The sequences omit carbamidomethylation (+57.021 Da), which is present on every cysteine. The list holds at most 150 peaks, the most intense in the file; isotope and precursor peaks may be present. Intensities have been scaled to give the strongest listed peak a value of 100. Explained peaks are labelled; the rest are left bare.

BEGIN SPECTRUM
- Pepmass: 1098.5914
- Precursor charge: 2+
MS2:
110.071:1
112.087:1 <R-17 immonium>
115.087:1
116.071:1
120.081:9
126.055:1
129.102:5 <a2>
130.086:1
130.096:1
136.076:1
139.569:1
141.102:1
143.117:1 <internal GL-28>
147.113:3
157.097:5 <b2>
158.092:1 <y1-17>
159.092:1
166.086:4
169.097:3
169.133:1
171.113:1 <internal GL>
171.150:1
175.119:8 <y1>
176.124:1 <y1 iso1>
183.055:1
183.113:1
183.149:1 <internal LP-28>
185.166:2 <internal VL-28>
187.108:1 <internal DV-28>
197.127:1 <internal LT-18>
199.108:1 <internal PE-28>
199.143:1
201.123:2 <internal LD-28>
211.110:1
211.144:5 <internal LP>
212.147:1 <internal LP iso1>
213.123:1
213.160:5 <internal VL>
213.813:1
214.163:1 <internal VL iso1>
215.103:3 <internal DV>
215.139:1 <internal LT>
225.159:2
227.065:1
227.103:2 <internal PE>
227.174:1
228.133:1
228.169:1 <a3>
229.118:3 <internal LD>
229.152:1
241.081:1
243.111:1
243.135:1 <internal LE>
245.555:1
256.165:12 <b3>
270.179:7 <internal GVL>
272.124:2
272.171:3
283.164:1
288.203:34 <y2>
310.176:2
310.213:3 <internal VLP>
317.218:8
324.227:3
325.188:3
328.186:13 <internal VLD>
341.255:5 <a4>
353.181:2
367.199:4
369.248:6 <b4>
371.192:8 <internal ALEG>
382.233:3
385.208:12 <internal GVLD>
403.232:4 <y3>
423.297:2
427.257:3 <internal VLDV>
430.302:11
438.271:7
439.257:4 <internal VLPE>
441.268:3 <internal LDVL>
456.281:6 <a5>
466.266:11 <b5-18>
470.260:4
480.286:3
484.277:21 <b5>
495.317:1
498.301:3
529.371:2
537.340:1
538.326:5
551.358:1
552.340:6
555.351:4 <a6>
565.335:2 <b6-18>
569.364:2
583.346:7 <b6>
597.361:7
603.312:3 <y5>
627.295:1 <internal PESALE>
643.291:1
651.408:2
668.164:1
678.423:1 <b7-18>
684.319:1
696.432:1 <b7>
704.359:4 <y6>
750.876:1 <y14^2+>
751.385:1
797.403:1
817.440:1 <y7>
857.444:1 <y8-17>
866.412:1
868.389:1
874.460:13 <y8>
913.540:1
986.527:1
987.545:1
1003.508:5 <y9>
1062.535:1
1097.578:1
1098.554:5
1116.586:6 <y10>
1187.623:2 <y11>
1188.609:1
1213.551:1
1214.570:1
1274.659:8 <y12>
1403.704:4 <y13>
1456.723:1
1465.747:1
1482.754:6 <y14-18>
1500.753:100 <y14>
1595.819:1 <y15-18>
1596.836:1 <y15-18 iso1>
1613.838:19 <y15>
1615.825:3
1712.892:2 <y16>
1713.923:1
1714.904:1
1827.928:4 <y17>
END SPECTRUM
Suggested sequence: VGVLDVLPESALEGLTAEDLR
Confidence: confident, 99%
PTMs: none
Elemental formula: C96H162N24O34
Share of listed intensity explained: 74%
Residues the ladder does not order: V1-G2, A17-E18

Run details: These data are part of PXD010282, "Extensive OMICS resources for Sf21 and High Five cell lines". Organisms in this study: Spodoptera frugiperda and Trichoplusia ni. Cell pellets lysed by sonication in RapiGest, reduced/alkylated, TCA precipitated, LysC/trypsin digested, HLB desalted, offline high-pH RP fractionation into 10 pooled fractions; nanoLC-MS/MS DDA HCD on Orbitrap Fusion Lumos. Sample conditions: strain: Sf21; material: cells; extract: tryptic peptides, high pH reversed-phase prefractionated; method: MaxQuant Andromeda peak list, HCD FTMS. Proteins were subjected to digestion with trypsin. The software merged each recognised isotope cluster into one peak at charge 1.